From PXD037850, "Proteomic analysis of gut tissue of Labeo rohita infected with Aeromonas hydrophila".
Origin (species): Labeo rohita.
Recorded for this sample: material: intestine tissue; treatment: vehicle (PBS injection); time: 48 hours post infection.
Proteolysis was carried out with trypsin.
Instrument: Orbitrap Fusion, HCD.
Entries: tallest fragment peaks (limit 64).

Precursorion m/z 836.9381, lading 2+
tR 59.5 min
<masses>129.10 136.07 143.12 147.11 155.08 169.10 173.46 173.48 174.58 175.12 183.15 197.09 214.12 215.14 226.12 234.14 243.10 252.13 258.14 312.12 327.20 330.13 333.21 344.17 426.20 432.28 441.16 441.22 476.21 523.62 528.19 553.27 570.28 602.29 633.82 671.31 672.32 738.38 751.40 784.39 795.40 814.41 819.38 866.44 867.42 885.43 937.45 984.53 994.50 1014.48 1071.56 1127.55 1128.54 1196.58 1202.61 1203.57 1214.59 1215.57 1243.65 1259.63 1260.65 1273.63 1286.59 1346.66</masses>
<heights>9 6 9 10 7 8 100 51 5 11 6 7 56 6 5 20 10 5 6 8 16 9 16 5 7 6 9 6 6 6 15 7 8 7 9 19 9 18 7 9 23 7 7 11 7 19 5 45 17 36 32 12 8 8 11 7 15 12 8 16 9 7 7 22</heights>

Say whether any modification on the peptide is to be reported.
None to report.

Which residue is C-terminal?
The residue is lysine (K).

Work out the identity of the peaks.
147.11 y1
234.14 y2
333.21 y3
432.28 y4
984.53 y9
1071.56 y10
1202.61 y11
1259.63 y12
1346.66 y13
214.12 b2
327.20 b3
602.29 b6
1014.48 b10
129.10 y1-H2O
197.09 b2-NH3
671.31 b7-H2O
258.14 internal LSG
553.27 internal PNNNL

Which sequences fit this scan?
{"VNLSGMSPNNNLVVSK": "99%"}

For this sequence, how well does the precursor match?
Theoretical m/z 836.9380; mass error +0.1 ppm.

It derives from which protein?
Leukocyte elastase inhibitor (ROHU_008367, A0A498MB31), residues 637 to 652; the same sequence is also encoded elsewhere (other genes: 1).

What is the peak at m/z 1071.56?
The ion y10 gives the peak at m/z 1071.56; it corresponds to the last 10 residues (SPNNNLVVSK), charge 1+.

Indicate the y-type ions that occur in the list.
y1, y2, y3, y4, y9, y10, y11, y12 and y13.